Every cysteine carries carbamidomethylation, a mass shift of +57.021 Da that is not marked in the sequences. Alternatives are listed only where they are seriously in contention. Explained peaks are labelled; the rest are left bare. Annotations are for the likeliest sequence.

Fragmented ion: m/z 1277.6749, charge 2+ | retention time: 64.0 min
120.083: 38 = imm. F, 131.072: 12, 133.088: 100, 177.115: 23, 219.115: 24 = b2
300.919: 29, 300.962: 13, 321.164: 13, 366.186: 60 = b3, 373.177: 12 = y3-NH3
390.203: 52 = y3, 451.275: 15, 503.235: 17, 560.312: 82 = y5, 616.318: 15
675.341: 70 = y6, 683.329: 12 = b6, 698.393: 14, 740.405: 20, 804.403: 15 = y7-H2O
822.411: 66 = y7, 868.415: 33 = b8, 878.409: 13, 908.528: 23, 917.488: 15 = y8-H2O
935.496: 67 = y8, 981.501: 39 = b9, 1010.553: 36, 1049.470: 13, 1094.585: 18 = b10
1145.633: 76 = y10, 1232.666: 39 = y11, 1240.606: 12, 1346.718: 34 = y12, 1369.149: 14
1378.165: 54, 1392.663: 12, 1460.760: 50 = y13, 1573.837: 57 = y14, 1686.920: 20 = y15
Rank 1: FAFIGM[Oxidation]GQILNNSPILFDGINEK
Est. probability: 99%
Mods: oxidation on M6 | Theoretical neutral mass: 2553.2937 Da | Precursor mass error: +16.2 ppm | Backbone bonds with an ion: 14 of 22

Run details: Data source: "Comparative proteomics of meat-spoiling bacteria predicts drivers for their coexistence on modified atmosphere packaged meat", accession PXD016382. Experimental condition: material: bacterial cells; medium: meat simulation medium; time: exponential growth phase. The protease used was trypsin. These are HCD spectra acquired on Q Exactive HF-X.